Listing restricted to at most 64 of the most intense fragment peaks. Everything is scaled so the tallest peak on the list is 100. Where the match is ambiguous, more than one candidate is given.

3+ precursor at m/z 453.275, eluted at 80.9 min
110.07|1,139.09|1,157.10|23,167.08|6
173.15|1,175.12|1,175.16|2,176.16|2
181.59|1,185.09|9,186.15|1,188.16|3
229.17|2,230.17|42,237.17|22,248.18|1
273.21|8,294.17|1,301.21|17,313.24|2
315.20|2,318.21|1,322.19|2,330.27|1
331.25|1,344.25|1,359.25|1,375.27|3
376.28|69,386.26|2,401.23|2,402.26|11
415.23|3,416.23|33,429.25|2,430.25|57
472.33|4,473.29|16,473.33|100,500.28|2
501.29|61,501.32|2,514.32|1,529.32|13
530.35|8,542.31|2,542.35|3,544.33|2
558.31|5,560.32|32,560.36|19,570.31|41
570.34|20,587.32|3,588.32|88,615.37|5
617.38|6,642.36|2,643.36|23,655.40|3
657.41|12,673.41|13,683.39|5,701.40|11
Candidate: (tmt)-AEASLPSPK(tmt) (99%)
Mods: a TMT 6/10/11-plex tag on the N-terminus and a TMT 6/10/11-plex tag on K9; Share of listed intensity explained: 79%; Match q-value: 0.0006; Order not fixed by the main ion series: none
What each peak is: 157.10 [PS-CO internal], 167.08 [PS-H2O internal], 185.09 [PS internal], 230.17 [cleaved tag], 237.17 [y2^2], 273.21 [a1], 301.21 [b1], 359.25 [y1-NH3], 376.28 [y1], 402.26 [a2], 430.25 [b2], 473.29 [a3], 473.33 [y2], 501.29 [b3], 542.35 [y3-H2O], 560.32 [a4], 560.36 [y3], 570.31 [b4-H2O], 588.32 [b4], 657.41 [y4], 673.41 [a5], 683.39 [b5-H2O], 701.40 [b5]

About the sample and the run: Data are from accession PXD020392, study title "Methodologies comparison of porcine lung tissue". Species: Sus scrofa domesticus. Experimental condition: material: lung tissue; tmt mix: control and hydrogen sulfide inhalation lung samples; fraction: fraction 4. Cleaved with trypsin. Instrument: Orbitrap Fusion Lumos (fragmentation by HCD).